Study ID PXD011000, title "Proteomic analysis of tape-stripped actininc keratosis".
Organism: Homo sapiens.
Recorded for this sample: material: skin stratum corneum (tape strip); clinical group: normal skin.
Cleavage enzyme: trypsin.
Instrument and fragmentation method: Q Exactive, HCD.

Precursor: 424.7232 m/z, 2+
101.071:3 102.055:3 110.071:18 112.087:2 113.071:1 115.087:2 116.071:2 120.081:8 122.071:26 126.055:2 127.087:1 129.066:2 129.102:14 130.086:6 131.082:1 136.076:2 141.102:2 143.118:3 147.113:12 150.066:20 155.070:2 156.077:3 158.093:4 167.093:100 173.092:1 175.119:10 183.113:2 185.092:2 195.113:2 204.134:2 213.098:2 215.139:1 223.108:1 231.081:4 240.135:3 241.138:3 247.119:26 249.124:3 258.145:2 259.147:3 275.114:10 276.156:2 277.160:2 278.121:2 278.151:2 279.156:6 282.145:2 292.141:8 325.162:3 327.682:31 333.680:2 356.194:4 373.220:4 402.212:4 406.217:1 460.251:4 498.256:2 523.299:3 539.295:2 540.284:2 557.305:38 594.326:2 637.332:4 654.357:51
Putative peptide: H[Carbamidomethyl]PPSPTR
Reliability: 0.60
Also possible: [Carbamidomethyl]-HPPSPTR 0.30
The doubt is over which residue is modified.
Protein: Extracellular matrix protein 1 (ECM1, Q16610); Residues: 386-392; Protein's organism: Homo sapiens
What each peak is, taking the likeliest candidate:
m/z 175.119: y1
m/z 373.220: y3
m/z 460.251: y4
m/z 557.305: y5
m/z 279.156: y5++
m/z 654.357: y6
m/z 327.682: y6++
m/z 292.141: b2
m/z 158.093: y1-NH3
m/z 356.194: y3-NH3
m/z 539.295: y5-H2O
m/z 637.332: y6-NH3
m/z 167.093: a1
m/z 185.092: internal PS
m/z 195.113: internal PP
m/z 282.145: internal PPS
m/z 110.071: imm H
m/z 112.087: imm R-NH3